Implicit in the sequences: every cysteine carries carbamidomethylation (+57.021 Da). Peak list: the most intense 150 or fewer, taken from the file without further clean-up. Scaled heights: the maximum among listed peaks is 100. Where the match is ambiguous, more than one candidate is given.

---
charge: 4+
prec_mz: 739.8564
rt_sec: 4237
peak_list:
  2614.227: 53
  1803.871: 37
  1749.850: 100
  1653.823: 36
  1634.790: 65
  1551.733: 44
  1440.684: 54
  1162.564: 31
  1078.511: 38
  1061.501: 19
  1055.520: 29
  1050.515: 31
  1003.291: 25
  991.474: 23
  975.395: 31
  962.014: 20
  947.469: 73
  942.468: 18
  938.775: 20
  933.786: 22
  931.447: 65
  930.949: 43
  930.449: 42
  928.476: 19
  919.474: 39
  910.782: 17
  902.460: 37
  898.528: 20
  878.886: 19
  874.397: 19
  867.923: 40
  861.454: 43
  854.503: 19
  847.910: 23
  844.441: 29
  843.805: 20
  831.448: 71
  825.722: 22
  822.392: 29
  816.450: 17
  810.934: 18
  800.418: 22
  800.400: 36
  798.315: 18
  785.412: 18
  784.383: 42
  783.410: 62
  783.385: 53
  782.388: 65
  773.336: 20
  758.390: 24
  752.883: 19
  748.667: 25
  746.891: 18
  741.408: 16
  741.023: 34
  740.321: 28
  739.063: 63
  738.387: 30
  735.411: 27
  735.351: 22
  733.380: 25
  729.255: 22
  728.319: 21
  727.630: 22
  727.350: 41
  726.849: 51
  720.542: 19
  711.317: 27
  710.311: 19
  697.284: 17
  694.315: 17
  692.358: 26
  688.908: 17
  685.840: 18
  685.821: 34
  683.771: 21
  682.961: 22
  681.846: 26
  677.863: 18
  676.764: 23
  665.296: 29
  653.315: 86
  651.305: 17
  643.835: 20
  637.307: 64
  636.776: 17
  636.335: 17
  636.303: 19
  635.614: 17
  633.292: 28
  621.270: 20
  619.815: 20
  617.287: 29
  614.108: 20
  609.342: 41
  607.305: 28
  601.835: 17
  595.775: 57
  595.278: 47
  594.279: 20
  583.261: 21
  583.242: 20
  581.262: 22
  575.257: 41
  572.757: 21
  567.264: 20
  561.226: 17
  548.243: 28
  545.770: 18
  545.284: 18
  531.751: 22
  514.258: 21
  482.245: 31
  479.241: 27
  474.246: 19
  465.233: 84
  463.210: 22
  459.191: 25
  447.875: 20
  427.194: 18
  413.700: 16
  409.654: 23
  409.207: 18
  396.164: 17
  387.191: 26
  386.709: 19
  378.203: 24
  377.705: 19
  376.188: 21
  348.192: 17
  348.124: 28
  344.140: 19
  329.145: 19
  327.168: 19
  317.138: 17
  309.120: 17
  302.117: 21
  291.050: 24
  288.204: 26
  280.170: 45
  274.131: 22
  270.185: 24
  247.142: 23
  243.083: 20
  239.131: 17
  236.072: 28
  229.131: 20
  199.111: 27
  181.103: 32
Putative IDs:
#1 QVDRPGFFMEPTVFTDVEDHMFIAK, 90%
Mods: none
Precursor error: +1.0 ppm
Bonds covered: 10 of 24
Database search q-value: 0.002
Observed mass: 2955.396 Da
Residues whose order the peaks leave open: Q1-D3, R4-G6, P11-T12, T15-H20, M21-K25
Peak identities:
* 1749.85 = y15
* 653.32 = y11++
* 465.23 = b8-H2O++
* 947.47 = b8
* 1634.79 = b14-NH3
* 931.45 = y16-NH3++
* 782.39 = b7-H2O
* 595.78 = b10-NH3++
* 783.39 = b7-H2O isotope
* 2614.23 = y22
* 726.85 = y12++
* 595.28 = b10-H2O++
* 1551.73 = y13
* 784.38 = b7-H2O 2nd isotope
* 930.45 = b8-NH3
* 609.34 = y5
* 727.35 = y12++ isotope
* 867.92 = b15-H2O++
* 919.47 = a8
* 1078.51 = b9
* 800.40 = b7
* 1050.52 = a9
* 459.19 = int MEPT
* 735.35 = parent-H2O++++
* 594.28 = y10-NH3++
* 1061.50 = b9-NH3
* 474.25 = b8++
* 636.30 = b6-NH3
* 327.17 = b6++
* 348.19 = int TVF
* 694.32 = b12-H2O++

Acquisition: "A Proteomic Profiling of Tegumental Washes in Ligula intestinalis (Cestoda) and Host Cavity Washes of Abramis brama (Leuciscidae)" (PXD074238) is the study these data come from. Sample details: extract: PBS wash with protease inhibitors. For digestion, trypsin was used. Run on timsTOF Pro.